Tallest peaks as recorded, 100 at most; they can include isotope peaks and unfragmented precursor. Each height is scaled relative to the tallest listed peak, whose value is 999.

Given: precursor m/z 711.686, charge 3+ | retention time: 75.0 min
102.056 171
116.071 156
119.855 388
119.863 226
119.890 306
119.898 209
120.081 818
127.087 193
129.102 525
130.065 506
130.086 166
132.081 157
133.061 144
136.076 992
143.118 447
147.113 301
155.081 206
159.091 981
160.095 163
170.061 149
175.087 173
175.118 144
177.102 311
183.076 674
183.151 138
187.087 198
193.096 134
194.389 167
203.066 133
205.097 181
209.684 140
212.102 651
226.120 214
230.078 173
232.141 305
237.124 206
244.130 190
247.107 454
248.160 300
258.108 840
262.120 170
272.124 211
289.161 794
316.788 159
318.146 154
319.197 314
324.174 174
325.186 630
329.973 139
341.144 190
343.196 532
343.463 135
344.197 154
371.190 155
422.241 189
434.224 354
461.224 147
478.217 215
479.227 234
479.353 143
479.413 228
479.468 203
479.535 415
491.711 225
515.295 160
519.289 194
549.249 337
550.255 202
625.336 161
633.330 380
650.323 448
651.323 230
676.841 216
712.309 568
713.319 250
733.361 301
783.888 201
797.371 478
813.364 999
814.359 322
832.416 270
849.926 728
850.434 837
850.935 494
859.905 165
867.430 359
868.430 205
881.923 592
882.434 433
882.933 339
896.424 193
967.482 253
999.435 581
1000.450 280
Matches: {"EAGIPPGPAVNYAVM(+15.99)FVDNR": "90%"}
Modifications: oxidation on M15
Chemical formula: C95H145N25O29S
Matched intensity: 36%
Cleavages seen: 7 of 19
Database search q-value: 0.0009
Organism: Homo sapiens
Precursor neutral mass: 2132.036 Da
Order not fixed by the main ion series: E1-G3, P5-A13, F16-D18
Labelled peaks:
- 102.06: a1
- 120.08: imm F
- 136.08: imm Y
- 175.12: y1
- 183.08: b2-H2O
- 226.12: int(GPA)
- 258.11: b3
- 289.16: y2
- 318.15: int(AVM(+15.99))
- 325.19: int(GPAV)
- 343.20: a4
- 344.20: a4 isotope
- 371.19: b4
- 422.24: int(PGPAV)
- 519.29: int(PPGPAV)
- 650.32: y5
- 651.32: y5 isotope
- 733.36: y6-CH4SO
- 797.37: y6
- 849.93: y16-CH4SO^2+
- 850.43: y16-CH4SO^2+ isotope
- 850.94: y16-CH4SO^2+ 2nd isotope
- 881.92: y16^2+
- 896.42: y7

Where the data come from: Origin (species): Homo sapiens. Experimental condition: extract: RIME chromatin immunoprecipitation. The protease here was trypsin. Tandem mass spectra were obtained on Q Exactive by means of HCD fragmentation.